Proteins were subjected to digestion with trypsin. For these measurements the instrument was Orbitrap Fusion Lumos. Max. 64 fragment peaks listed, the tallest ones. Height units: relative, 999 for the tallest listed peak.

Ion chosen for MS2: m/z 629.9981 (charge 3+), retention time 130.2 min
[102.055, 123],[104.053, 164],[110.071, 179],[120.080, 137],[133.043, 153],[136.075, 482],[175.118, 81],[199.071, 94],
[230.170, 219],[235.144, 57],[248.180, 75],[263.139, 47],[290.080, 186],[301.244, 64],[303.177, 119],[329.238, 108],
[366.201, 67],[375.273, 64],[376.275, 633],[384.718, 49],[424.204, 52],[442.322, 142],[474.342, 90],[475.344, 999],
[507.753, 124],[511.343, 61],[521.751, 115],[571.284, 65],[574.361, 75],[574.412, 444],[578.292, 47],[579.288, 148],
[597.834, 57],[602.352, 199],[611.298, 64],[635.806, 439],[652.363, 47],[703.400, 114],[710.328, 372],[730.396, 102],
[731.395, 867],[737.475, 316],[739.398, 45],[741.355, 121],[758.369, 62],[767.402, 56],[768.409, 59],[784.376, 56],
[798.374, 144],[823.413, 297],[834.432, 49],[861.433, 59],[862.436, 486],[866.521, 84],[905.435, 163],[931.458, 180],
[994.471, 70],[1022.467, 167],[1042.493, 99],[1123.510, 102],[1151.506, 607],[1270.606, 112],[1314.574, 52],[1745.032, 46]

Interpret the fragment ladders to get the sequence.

Converting the precursor at m/z 629.9981 (3+) to neutral mass gives 1886.972 Da.

y series, reading in from the C-terminus, initial value water plus a proton (19.018):
y1 376.275: +357.257 = K(+229.16)
y2 475.344: +99.069 = V
y3 574.412: +99.068 = V
y4 737.475: +163.063 = Y
y5 866.521: +129.046 = E
Last y ion to whole peptide (MH+): 1021.46 = an open gap

b series read N-terminus first; origin at a proton (1.007):
b1 329.238: +328.231 = V with the terminal +229.16
b2 442.322: +113.084 = L/I
b3 602.352: +160.030 = C(+57.02)
b4 731.395: +129.043 = E
b5 862.436: +131.041 = M
b6 1022.467: +160.031 = C(+57.02)
b7 1151.506: +129.039 = E
b8 1314.574: +163.068 = Y
How far from the last b ion to MH+ minus water? 555.40 = an open gap

The matched peptide reads (tmt)-VLC(cam)EMC(cam)EYVVK(tmt) and has a calculated mass of 1886.971 Da. The mass differences alone cannot distinguish L from I.

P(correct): 0.99
Assigned peaks: y2 at 475.344 | b4 at 731.395 | y1 at 376.275 | b7 at 1151.506 | b5 at 862.436 | Y immonium at 136.075 | y3 at 574.412 | y4 at 737.475 | cleaved tag at 230.170 | b3 at 602.352 | int C(cam)E at 290.080 | b6 at 1022.467 | M immonium at 104.053 | C(cam) immonium at 133.043 | b2 at 442.322 | E immonium at 102.055 | a4 at 703.400 | b1 at 329.238 | a7 at 1123.510 | y5 at 866.521 | a3 at 574.361 | a6 at 994.471 | a1 at 301.244 | int YV-CO at 235.144 | b8 at 1314.574 | int YV at 263.139